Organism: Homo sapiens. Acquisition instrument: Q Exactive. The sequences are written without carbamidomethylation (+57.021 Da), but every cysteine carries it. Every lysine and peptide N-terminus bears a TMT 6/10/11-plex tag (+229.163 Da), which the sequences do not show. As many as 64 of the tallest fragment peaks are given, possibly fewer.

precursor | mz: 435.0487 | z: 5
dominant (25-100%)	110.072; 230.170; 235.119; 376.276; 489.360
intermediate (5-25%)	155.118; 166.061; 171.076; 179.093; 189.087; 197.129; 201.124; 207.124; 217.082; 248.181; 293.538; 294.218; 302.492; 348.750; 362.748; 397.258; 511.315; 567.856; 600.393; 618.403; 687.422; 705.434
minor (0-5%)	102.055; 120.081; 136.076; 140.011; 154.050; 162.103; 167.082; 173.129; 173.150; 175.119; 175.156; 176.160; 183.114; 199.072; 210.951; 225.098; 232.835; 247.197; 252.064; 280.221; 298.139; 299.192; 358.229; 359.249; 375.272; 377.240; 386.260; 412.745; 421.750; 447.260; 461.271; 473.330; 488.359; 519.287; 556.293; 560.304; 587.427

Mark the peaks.
y_1 +K	376.276
y_2 +L	489.360
y_3 +E	618.403
y_4 +S	705.434
y_5^2 +H	421.750
b_1 +K	587.427
b_1^2	294.218
b_2^2 +H	362.748
b_5^2 +S(+79.97)LD	560.304
y_1-NH3	359.249
y_3-H2O	600.393
y_4-H2O	687.422
y_5-H2O^2	412.745
y_6-H2O^2	461.271
b_3-H3PO4^2	397.258
b_5-H3PO4^2	511.315
b_6-H3PO4^2	567.856
internal SE-CO	189.087
internal SE-H2O	199.072
internal PH-CO	207.124
internal SE	217.082
internal HS	225.098
internal PH	235.119
Imm-E	102.055
Imm-H	110.072
cleaved tag	230.170

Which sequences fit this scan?
KHS(+79.97)LDLPHSELK (99%)

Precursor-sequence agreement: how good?
Referenced to the computed m/z of 435.0497, the error is -2.2 ppm.